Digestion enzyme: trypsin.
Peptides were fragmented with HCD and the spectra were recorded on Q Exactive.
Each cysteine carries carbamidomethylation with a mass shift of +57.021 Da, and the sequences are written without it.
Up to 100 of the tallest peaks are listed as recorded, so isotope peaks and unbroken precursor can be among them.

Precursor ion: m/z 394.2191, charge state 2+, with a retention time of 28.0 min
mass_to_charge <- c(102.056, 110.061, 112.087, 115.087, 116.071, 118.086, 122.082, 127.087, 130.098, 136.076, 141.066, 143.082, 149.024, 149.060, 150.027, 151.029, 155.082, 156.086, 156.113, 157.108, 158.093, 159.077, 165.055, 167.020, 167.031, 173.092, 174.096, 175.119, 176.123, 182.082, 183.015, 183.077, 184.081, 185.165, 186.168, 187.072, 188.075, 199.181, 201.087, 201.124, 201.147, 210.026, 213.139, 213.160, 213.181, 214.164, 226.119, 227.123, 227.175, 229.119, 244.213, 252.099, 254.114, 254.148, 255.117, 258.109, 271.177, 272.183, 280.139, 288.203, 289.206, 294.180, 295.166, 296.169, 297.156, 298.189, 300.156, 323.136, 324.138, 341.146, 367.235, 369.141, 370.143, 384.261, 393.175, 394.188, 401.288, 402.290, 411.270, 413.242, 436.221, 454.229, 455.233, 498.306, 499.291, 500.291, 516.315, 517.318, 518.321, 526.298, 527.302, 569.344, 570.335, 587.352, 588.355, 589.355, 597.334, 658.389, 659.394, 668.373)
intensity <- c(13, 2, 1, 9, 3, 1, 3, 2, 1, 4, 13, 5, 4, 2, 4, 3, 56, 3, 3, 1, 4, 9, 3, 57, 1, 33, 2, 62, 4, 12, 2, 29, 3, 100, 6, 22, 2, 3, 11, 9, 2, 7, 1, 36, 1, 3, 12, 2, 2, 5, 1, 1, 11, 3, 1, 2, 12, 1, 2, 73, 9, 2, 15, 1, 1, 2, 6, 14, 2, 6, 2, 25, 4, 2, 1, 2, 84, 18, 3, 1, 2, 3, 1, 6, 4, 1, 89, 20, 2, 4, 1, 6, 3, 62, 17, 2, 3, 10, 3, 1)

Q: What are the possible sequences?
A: EAADIIR
Confidence: very strong

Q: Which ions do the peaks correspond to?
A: 175.119 [y1], 288.203 [y2], 401.288 [y3], 516.315 [y4], 587.352 [y5], 294.180 [y5++], 658.389 [y6], 201.087 [b2], 157.108 [y1-H2O], 158.093 [y1-NH3], 271.177 [y2-NH3], 384.261 [y3-NH3], 498.306 [y4-H2O], 499.291 [y4-NH3], 569.344 [y5-H2O], 183.077 [b2-H2O], 254.114 [b3-H2O], 369.141 [b4-H2O], 102.056 [a1], 173.092 [a2], 115.087 [int. AA-CO], 143.082 [int. AA], 159.077 [int. AD-CO], 187.072 [int. AD], 199.181 [int. II-CO], 201.124 [int. DI-CO], 227.175 [int. II], 229.119 [int. DI], 258.109 [int. AAD], 300.156 [int. ADI], 413.242 [int. ADII], 112.087 [imm R-NH3], 174.096 [a2 iso1], 176.123 [y1 iso1], 184.081 [b2-H2O iso1], 188.075 [int. AD iso1], 255.117 [b3-H2O iso1], 272.183 [y2-NH3 iso1], 289.206 [y2 iso1], 370.143 [b4-H2O iso1], 402.290 [y3 iso1], 500.291 [y4-NH3 iso1], 517.318 [y4 iso1], 518.321 [y4 iso2], 588.355 [y5 iso1], 589.355 [y5 iso2], 659.394 [y6 iso1]

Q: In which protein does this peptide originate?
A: Ribulose bisphosphate carboxylase/oxygenase activase, chloroplastic (AXG93_3242s1460, A0A176WIP6), residues 212 to 218 (not unique: other genes encoding it, 1).

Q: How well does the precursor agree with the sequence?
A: That is an error of +0.1 ppm, since the calculated m/z is 394.2191.